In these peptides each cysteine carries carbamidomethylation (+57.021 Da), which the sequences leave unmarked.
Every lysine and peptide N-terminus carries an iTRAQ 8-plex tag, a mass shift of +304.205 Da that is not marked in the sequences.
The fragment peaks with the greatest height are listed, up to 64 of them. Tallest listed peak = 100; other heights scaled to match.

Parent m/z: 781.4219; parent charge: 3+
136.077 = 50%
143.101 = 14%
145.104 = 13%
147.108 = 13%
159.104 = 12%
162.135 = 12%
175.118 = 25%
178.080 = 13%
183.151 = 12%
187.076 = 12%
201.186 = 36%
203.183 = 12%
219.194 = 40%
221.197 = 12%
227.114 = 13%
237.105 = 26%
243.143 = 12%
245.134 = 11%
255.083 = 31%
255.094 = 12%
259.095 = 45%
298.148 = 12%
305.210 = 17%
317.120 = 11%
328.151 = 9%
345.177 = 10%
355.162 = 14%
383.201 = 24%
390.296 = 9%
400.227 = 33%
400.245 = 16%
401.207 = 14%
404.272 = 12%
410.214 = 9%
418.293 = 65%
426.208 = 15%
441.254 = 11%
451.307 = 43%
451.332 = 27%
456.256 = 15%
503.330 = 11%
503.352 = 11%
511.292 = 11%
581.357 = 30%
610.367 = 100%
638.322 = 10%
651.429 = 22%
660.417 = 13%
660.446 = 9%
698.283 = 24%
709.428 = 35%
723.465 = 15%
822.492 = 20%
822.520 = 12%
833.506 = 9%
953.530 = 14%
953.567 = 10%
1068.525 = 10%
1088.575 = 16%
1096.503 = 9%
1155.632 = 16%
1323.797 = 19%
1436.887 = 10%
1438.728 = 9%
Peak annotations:
ion	m/z
y1	175.118
y3	400.227
y5	610.367
y6	723.465
y9	1088.575
b1	418.293
b2	581.357
b3	709.428
b4	822.492
b5	953.530
y3-NH3	383.201
b10-H2O	1438.728
a1	390.296
imm Y	136.077
cleaved tag	305.210
Top hit: IYQLMDSVDSYIPIPQR
Probability correct: 99%
Theoretical neutral mass: 2341.2295 Da | Precursor error: +6.1 ppm | Backbone bonds with an ion: 10 of 16 | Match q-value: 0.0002 | Protein: Elongation factor Tu (Ahy_B03g068713, A0A445AB33) | Protein positions: 279-295 | Taxon: Arachis hypogaea | Residues the ladder does not order: D6-V8, D9-Y11, P13-I14, P15-Q16

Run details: Origin (species): Arachis hypogaea. Experimental condition: run type: fraction series; material: shell; extract: high-pH reversed-phase peptide fraction; itraq channels: mixed treatment conditions. Digestion was done with trypsin. MS used: TripleTOF 5600.